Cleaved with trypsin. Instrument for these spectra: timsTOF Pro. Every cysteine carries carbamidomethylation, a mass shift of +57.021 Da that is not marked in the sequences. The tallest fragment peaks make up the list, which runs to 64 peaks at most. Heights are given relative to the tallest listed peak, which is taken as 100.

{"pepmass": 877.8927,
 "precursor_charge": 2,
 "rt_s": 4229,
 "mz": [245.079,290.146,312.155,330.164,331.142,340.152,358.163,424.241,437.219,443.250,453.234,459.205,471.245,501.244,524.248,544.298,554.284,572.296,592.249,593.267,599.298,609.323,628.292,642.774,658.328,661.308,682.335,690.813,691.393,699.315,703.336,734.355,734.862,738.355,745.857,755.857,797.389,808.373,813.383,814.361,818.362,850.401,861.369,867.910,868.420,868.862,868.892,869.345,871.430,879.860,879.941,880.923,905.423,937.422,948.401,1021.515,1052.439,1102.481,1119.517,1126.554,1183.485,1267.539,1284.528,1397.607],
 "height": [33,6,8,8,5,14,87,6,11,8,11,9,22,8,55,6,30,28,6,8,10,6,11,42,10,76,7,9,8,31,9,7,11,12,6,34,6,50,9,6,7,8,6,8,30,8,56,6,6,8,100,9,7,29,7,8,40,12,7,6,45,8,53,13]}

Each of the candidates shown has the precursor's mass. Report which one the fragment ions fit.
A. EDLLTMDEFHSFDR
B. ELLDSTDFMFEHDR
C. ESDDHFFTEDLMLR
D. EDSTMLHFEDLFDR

Option A. Totals of matched b and y ions: 21 for A, 5 for B, 1 for C and 5 for D.

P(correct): 99%
What each peak is:
b2	245.079
y2	290.146
a3	330.164
b3-H2O	340.152
b3	358.163
y3	437.219
a4	443.250
b4-H2O	453.234
b4	471.245
y4	524.248
a5	544.298
b5-H2O	554.284
b5	572.296
y9 2+	592.249
y10 2+	642.774
y5	661.308
y11 2+	699.315
b6	703.336
y12 2+	755.857
y6	808.373
y13 2+	813.383
b7	818.362
prec-H2O 2+	868.892
y7	937.422
y8	1052.439
y9	1183.485
y10	1284.528
y11	1397.607